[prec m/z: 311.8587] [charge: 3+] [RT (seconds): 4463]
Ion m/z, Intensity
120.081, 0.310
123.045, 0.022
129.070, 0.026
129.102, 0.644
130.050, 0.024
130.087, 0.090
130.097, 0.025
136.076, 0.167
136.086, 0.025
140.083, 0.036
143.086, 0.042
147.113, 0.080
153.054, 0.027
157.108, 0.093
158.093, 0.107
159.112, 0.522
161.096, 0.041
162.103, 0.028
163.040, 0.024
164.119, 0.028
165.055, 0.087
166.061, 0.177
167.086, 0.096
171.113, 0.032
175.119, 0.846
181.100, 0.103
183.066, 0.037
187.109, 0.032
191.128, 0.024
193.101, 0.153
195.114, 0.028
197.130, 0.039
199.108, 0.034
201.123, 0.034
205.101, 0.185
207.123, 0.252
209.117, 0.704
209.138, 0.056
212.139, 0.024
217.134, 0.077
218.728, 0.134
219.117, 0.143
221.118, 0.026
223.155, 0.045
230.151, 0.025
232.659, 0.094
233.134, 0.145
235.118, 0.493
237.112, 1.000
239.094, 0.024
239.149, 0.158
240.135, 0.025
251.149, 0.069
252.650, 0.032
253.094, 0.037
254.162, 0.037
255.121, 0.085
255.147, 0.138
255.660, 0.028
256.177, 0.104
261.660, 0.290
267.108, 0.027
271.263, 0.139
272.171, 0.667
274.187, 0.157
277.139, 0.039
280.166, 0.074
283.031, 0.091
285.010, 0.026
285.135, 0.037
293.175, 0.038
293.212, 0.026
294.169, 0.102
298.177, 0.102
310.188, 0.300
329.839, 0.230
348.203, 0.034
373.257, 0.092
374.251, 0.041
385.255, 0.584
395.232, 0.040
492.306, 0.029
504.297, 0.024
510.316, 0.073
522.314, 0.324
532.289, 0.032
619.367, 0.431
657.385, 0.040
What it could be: {"KSVPHLPR": "almost certain, 99%"}
Chemical formula: C42H72N14O10; Theoretical neutral mass: 932.5556 Da; Precursor mass error: -1.4 ppm; Share of listed intensity explained: 33%; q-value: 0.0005; Precursor neutral mass: 932.554 Da; Stretches of unproven order: K1-V3
Fragment ions:
m/z 157.108: y_1-H2O
m/z 158.093: y_1-NH3
m/z 175.119: y_1
m/z 199.108: b_2-NH3
m/z 254.162: y_2-H2O
m/z 255.147: y_2-NH3
m/z 261.660: y_4 2+
m/z 272.171: y_2
m/z 298.177: b_3-NH3
m/z 310.188: y_5 2+
m/z 348.203: internal PHL
m/z 385.255: y_3
m/z 395.232: b_4-NH3
m/z 522.314: y_4
m/z 532.289: b_5-NH3
m/z 619.367: y_5

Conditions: Peptides were generated by digestion with trypsin. Instrument and fragmentation method: Q Exactive, HCD.